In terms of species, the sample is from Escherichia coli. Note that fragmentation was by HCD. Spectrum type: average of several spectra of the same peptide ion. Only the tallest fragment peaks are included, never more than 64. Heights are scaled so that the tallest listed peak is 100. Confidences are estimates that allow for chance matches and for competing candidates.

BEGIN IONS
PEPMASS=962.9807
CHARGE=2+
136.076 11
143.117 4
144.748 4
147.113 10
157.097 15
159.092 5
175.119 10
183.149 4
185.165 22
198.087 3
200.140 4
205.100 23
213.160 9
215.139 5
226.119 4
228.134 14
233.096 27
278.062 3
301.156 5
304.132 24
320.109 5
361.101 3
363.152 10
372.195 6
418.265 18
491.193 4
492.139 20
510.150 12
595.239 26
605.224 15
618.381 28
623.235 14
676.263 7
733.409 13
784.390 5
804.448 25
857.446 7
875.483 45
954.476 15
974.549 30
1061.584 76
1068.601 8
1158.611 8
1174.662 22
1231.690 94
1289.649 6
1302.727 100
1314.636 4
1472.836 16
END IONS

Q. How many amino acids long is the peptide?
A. Residue count: 20.

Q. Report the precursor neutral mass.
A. Applying (m/z − 1.00728) × 2 yields 1923.947 Da.

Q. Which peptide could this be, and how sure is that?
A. TMAC(mmts)GIAGLSVAADSLSAIK, 0.99

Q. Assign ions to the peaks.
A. 147.11 y(1); 418.27 y(4); 618.38 y(6); 733.41 y(7); 804.45 y(8); 875.48 y(9); 974.55 y(10); 1061.58 y(11); 1174.66 y(12); 1231.69 y(13); 1302.73 y(14); 1472.84 y(16); 233.10 b(2); 304.13 b(3); 510.15 b(5); 623.24 b(6); 492.14 b(5)-H2O; 605.22 b(6)-H2O; 676.26 b(7)-H2O; 205.10 a(2); 595.24 a(6); 954.48 parent-NH3^2; 278.06 internal AC(mmts)G; 320.11 internal C(mmts)GI

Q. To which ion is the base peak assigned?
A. What appears at m/z 1302.727 is y(14), namely the last 14 residues (AGLSVAADSLSAIK), charge 1+.

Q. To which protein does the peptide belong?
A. Formate acetyltransferase 1 (pflB, P09373), residues 522 to 541.